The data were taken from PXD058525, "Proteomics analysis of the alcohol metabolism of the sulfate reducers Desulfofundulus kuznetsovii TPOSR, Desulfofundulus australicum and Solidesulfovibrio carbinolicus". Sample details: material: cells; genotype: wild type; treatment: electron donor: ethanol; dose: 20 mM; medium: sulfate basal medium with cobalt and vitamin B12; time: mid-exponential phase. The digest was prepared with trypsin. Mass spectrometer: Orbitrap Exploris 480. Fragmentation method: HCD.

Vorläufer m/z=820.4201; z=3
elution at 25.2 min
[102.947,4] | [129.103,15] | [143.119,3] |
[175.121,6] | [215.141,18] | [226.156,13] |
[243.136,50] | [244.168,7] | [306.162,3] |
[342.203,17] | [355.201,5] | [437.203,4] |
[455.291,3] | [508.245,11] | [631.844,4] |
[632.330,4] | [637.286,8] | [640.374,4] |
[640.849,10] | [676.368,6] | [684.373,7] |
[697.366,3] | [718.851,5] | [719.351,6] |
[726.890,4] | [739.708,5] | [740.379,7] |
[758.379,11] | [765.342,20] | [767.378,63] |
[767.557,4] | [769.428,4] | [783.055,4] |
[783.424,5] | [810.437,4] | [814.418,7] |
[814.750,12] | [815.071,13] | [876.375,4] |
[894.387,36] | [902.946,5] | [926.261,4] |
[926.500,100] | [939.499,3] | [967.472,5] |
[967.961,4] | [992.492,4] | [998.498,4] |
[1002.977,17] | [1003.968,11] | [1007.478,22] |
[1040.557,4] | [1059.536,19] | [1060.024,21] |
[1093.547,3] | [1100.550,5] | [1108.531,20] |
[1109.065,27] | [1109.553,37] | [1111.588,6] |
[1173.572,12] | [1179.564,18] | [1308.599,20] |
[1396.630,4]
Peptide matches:
1) IEVLAERDPKEATLEQEAMMR (prob. 0.99)
Mass error: +7.7 ppm
Explained intensity: 77%
Cleavages seen: 19 of 20
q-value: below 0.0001
Precursor neutral mass: 2458.238 Da
Labelled peaks:
[102.947,4] <none> | [129.103,15] <none> | [143.119,3] <none> |
[175.121,6] <y1+> | [215.141,18] <a2+> | [226.156,13] <int PK> |
[243.136,50] <b2+> | [244.168,7] <none> | [306.162,3] <y2+> |
[342.203,17] <b3+> | [355.201,5] <int PKE> | [437.203,4] <y3+> |
[455.291,3] <b4+> | [508.245,11] <y4+> | [631.844,4] <b11-H2O++> |
[632.330,4] <b11-NH3++> | [637.286,8] <y5+> | [640.374,4] <int PKEATL> |
[640.849,10] <b11++> | [676.368,6] <b12++> | [684.373,7] <none> |
[697.366,3] <none> | [718.851,5] <y12++> | [719.351,6] <y12++ 13C> |
[726.890,4] <b13++> | [739.708,5] <y19+++> | [740.379,7] <none> |
[758.379,11] <y13-H2O++> | [765.342,20] <y6+> | [767.378,63] <y13++> |
[767.557,4] <none> | [769.428,4] <none> | [783.055,4] <none> |
[783.424,5] <b14++> | [810.437,4] <none> | [814.418,7] <precursor-H2O+++> |
[814.750,12] <precursor-NH3+++> | [815.071,13] <none> | [876.375,4] <y7-H2O+> |
[894.387,36] <y7+> | [902.946,5] <y15++> | [926.261,4] <none> |
[926.500,100] <b8+> | [939.499,3] <none> | [967.472,5] <y16++> |
[967.961,4] <none> | [992.492,4] <none> | [998.498,4] <none> |
[1002.977,17] <y17++> | [1003.968,11] <none> | [1007.478,22] <y8+> |
[1040.557,4] <none> | [1059.536,19] <y18++> | [1060.024,21] <none> |
[1093.547,3] <none> | [1100.550,5] <y19-NH3++> | [1108.531,20] <y9+> |
[1109.065,27] <y19++> | [1109.553,37] <none> | [1111.588,6] <none> |
[1173.572,12] <y20++> | [1179.564,18] <y10+> | [1308.599,20] <y11+> |
[1396.630,4] <none>